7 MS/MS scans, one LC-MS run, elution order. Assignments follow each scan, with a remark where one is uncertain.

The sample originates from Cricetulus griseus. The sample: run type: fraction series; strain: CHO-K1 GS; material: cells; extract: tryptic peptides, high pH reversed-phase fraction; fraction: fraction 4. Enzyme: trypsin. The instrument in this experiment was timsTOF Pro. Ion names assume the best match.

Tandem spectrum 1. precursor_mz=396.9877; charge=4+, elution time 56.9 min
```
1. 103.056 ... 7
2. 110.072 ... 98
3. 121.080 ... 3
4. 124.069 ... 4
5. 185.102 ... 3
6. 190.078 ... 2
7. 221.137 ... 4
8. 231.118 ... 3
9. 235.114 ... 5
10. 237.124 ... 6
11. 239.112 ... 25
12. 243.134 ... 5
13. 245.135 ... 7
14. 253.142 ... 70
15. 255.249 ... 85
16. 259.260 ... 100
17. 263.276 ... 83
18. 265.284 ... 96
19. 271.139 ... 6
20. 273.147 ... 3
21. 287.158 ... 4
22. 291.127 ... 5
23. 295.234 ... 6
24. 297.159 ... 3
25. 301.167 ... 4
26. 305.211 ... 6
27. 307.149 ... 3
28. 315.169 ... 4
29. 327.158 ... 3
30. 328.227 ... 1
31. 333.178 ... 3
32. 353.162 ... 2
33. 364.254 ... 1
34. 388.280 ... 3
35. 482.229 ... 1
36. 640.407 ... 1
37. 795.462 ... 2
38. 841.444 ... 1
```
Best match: no confident match

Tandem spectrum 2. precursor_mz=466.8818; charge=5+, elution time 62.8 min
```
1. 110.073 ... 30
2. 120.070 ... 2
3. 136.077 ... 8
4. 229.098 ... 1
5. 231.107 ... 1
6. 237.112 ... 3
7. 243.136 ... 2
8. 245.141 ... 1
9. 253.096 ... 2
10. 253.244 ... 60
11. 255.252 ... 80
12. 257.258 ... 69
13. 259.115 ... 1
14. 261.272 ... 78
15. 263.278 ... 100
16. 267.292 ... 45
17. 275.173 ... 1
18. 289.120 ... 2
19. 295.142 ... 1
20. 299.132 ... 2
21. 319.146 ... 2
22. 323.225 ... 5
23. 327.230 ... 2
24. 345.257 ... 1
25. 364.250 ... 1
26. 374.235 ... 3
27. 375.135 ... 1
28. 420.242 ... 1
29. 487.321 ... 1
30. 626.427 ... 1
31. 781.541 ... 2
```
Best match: no confident match

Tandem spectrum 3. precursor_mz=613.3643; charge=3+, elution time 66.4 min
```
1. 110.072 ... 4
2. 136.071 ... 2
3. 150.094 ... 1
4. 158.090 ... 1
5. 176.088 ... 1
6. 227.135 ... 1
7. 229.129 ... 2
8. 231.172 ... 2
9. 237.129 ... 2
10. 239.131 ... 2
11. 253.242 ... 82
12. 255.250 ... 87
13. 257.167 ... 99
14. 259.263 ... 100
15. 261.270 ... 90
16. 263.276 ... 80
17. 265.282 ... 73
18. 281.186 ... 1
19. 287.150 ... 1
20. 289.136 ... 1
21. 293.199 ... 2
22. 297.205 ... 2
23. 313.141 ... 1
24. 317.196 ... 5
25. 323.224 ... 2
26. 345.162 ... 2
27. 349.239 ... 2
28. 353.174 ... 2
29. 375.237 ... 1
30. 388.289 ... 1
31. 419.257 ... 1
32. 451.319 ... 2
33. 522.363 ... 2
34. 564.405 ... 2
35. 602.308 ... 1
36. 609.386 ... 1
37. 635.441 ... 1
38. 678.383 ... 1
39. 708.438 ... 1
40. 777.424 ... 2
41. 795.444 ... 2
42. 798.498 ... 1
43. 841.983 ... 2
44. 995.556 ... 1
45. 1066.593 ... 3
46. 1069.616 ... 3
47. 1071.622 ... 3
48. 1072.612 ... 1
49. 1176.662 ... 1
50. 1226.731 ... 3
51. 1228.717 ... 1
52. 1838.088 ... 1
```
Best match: no peptide assigned

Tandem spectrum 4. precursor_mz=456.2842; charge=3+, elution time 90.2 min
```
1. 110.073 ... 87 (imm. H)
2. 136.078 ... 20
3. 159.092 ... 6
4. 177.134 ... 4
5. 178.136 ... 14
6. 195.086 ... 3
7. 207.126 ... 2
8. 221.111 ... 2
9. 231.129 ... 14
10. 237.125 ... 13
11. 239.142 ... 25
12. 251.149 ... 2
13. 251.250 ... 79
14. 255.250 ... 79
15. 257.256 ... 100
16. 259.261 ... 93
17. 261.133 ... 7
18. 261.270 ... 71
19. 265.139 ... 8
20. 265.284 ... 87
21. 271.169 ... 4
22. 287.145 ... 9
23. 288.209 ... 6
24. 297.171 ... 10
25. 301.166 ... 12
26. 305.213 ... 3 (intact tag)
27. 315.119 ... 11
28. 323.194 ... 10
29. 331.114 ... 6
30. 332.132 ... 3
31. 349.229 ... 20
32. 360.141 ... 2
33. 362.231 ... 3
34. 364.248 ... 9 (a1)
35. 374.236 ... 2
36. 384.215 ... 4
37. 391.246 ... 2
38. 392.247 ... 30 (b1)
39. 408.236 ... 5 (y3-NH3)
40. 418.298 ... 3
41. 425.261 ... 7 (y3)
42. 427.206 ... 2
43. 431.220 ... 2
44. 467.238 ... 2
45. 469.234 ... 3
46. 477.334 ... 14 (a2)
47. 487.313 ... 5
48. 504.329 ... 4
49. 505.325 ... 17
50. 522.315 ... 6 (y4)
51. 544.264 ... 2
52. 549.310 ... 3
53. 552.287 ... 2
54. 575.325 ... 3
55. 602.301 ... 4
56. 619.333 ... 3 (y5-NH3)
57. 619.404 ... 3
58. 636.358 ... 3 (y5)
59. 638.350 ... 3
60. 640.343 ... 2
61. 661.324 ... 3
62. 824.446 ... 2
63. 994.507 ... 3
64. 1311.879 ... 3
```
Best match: (tmtpro)-SLLLNPHLR
ID confidence: likely
Lower-ranked matches: none close

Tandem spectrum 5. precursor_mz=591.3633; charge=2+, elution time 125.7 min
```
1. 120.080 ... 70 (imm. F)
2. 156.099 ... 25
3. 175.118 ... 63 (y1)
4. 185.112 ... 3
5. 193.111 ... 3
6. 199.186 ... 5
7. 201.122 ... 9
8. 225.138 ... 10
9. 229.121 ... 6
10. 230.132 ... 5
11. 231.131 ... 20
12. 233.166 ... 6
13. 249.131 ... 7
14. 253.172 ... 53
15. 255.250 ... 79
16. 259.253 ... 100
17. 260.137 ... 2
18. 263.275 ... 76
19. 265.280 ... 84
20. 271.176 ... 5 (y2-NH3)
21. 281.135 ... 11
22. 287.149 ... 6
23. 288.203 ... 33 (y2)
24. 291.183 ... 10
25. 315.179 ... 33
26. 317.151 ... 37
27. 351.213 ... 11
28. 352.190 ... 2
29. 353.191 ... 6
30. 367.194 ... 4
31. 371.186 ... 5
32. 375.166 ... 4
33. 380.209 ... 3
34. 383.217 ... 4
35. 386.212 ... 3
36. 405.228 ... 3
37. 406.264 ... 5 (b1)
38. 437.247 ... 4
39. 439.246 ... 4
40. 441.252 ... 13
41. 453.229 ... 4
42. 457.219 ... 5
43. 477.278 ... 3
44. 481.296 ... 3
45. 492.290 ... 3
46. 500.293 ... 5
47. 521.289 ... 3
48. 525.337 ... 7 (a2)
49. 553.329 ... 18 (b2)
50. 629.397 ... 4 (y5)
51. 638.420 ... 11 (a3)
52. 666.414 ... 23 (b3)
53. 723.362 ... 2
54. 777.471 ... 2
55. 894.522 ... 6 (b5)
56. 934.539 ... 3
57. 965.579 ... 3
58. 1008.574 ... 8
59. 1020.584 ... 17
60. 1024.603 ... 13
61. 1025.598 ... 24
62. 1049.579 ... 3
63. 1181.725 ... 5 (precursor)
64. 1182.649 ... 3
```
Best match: (tmtpro)-TFLDILR
ID confidence: unlikely
Lower-ranked matches: none close

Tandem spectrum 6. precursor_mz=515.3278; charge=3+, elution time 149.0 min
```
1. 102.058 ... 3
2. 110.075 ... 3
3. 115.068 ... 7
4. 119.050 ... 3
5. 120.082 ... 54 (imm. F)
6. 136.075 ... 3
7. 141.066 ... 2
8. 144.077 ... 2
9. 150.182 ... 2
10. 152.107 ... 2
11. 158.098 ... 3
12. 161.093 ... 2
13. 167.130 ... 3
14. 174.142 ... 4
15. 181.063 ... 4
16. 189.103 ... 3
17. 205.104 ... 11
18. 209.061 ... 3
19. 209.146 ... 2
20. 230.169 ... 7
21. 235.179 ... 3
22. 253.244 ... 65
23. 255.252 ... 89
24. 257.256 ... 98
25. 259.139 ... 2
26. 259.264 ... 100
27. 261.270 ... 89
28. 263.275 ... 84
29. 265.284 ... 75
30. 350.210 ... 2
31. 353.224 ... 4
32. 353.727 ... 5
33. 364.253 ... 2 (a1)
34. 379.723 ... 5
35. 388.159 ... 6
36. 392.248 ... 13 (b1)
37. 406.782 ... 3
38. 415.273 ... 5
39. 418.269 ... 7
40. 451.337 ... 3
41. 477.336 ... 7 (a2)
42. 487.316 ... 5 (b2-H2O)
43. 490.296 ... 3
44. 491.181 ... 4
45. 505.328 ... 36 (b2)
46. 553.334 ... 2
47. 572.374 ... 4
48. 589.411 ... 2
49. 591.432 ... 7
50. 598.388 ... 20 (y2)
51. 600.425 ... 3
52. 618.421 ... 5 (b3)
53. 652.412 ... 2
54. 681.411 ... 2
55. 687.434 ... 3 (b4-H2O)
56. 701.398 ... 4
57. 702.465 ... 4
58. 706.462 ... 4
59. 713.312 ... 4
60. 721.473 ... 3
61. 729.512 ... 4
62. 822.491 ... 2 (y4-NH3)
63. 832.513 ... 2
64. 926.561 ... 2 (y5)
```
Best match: (tmtpro)-SLLSQLFK(tmtpro)
ID confidence: unlikely
Lower-ranked matches: none close

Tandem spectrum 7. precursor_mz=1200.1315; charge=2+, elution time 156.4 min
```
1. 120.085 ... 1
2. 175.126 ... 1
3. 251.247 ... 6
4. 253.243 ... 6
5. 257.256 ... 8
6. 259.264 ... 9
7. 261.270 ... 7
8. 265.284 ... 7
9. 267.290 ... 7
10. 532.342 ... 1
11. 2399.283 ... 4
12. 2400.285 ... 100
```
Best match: unassigned